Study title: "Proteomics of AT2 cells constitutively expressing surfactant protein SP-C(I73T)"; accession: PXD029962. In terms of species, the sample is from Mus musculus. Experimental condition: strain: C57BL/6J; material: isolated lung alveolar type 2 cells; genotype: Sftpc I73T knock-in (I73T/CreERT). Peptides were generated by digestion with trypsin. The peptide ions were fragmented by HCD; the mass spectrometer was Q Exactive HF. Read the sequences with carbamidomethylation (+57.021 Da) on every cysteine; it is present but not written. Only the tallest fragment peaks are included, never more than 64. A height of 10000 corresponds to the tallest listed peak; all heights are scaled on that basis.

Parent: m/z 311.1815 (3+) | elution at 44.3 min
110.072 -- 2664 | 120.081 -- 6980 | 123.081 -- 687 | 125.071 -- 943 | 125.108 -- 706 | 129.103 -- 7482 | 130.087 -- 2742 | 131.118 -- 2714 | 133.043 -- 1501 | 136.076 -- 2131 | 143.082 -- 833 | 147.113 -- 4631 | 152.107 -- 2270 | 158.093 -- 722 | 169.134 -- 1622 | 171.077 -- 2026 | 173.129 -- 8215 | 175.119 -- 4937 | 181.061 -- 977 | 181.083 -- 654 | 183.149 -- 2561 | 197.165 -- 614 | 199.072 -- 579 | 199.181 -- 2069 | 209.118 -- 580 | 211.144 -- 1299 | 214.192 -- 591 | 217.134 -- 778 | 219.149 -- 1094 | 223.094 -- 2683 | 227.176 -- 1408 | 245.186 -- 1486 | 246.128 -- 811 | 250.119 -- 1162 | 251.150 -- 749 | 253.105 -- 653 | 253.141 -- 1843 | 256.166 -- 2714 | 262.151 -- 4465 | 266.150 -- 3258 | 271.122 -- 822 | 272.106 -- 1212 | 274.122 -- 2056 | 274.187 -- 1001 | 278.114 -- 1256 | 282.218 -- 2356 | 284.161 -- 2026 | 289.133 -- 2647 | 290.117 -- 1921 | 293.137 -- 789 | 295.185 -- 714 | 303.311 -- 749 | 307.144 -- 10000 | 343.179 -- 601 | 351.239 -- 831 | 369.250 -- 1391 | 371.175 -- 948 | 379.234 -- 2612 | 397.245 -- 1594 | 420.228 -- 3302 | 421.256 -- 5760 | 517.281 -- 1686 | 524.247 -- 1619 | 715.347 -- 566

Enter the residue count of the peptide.
8 residues long.

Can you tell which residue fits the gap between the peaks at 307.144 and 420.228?
They sit 113.084 apart, and that matches leucine or isoleucine (L/I) (residue mass 113.084).

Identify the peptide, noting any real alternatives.
ILTSPLCK (0.99)

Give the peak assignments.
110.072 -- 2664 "?" | 120.081 -- 6980 "?" | 123.081 -- 687 "?" | 125.071 -- 943 "?" | 125.108 -- 706 "?" | 129.103 -- 7482 "y1-18" | 130.087 -- 2742 "y1-17" | 131.118 -- 2714 "?" | 133.043 -- 1501 "immonium C(cam)" | 136.076 -- 2131 "?" | 143.082 -- 833 "?" | 147.113 -- 4631 "y1" | 152.107 -- 2270 "?" | 158.093 -- 722 "?" | 169.134 -- 1622 "?" | 171.077 -- 2026 "?" | 173.129 -- 8215 "?" | 175.119 -- 4937 "?" | 181.061 -- 977 "?" | 181.083 -- 654 "?" | 183.149 -- 2561 "?" | 197.165 -- 614 "?" | 199.072 -- 579 "?" | 199.181 -- 2069 "a2" | 209.118 -- 580 "?" | 211.144 -- 1299 "?" | 214.192 -- 591 "?" | 217.134 -- 778 "?" | 219.149 -- 1094 "?" | 223.094 -- 2683 "?" | 227.176 -- 1408 "b2" | 245.186 -- 1486 "?" | 246.128 -- 811 "?" | 250.119 -- 1162 "?" | 251.150 -- 749 "?" | 253.105 -- 653 "?" | 253.141 -- 1843 "?" | 256.166 -- 2714 "?" | 262.151 -- 4465 "?" | 266.150 -- 3258 "?" | 271.122 -- 822 "?" | 272.106 -- 1212 "?" | 274.122 -- 2056 "?" | 274.187 -- 1001 "?" | 278.114 -- 1256 "?" | 282.218 -- 2356 "?" | 284.161 -- 2026 "?" | 289.133 -- 2647 "y2-18" | 290.117 -- 1921 "y2-17" | 293.137 -- 789 "?" | 295.185 -- 714 "?" | 303.311 -- 749 "?" | 307.144 -- 10000 "y2" | 343.179 -- 601 "?" | 351.239 -- 831 "?" | 369.250 -- 1391 "?" | 371.175 -- 948 "internal PLC" | 379.234 -- 2612 "?" | 397.245 -- 1594 "b4-18" | 420.228 -- 3302 "y3" | 421.256 -- 5760 "?" | 517.281 -- 1686 "y4" | 524.247 -- 1619 "?" | 715.347 -- 566 "?"